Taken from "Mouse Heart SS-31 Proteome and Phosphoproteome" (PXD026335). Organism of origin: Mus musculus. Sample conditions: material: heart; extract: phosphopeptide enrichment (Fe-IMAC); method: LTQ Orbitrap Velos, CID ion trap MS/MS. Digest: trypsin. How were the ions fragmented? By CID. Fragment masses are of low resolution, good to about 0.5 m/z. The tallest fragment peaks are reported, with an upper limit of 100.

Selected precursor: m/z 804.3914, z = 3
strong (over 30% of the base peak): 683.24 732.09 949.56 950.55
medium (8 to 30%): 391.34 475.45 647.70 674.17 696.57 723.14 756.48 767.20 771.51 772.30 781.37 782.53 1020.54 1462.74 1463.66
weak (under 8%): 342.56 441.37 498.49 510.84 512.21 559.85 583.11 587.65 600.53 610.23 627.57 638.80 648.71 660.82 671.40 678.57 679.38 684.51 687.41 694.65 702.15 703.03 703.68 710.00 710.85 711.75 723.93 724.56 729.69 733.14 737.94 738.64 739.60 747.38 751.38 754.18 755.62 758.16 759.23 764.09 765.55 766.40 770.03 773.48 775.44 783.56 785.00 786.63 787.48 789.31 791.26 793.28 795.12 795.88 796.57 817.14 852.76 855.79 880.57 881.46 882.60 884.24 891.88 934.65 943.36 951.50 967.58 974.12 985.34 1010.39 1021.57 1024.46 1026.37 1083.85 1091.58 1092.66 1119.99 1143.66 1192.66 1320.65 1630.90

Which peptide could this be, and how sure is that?
* RGS(+79.97)FPLAASGPAQAAPAPPPEDAR: 95%

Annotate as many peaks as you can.
391.34 y7 2+ | 475.45 y9 2+ or b9-H2O 2+ | 510.84 y10 2+ | 647.70 b14-H3PO4 2+ | 660.82 b13 2+ | 683.24 b15-H3PO4 2+ | 684.51 y6 | 687.41 b14-H2O 2+ | 696.57 b14 2+ | 723.14 y15 2+ or b15-H2O 2+ | 732.09 b15 2+ | 766.40 y16 2+ | 767.20 b17-H3PO4 2+ | 771.51 b16-H2O 2+ | 781.37 y7 or a7 | 880.57 b8 | 881.46 b8 isotope | 949.56 y9 | 950.55 y9 isotope | 1020.54 y10 | 1021.57 y10 isotope | 1024.46 b10 | 1320.65 b13 | 1462.74 b15 | 1463.66 b15 isotope

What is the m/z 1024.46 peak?
The ion b10 accounts for m/z 1024.46: the first 10 residues (RGSFPLAASG), charge 1+.

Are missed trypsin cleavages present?
1 in total, after R1.

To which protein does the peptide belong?
Polyisoprenoid diphosphate/phosphate phosphohydrolase PLPP6 (Plpp6, Q9D4F2), residues 65 to 88.

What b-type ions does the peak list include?
b8, b10, b13, b14 and b15.